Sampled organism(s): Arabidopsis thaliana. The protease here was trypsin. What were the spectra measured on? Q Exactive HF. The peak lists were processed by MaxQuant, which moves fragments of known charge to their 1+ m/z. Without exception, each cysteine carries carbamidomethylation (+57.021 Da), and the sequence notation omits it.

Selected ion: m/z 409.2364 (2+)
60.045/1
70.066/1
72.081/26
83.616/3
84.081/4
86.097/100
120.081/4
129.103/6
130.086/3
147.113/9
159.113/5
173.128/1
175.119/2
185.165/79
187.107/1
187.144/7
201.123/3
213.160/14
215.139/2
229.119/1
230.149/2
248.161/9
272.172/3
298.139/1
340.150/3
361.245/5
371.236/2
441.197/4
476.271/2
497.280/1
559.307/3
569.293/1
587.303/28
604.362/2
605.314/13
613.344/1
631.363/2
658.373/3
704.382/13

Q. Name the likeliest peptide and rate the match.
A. LVT[Formyl]DLTK
Assignment confidence: fairly confident

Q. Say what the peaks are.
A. L/I immonium at 86.097; a2+ at 185.165; y5-H2O+ at 587.303; V immonium at 72.081; b2+ at 213.160; y5+ at 605.314; y6+ at 704.382; y2+ at 248.161; y1+ at 147.113; internal-LT-CO at 187.144; y1-H2O+ at 129.103; y3+ at 361.245; K-NH3 immonium at 84.081; internal-VT[Formyl]-CO at 201.123; y1-NH3+ at 130.086; internal-LT at 215.139; y4+ at 476.271; y2-H2O+ at 230.149; internal-VT[Formyl] at 229.119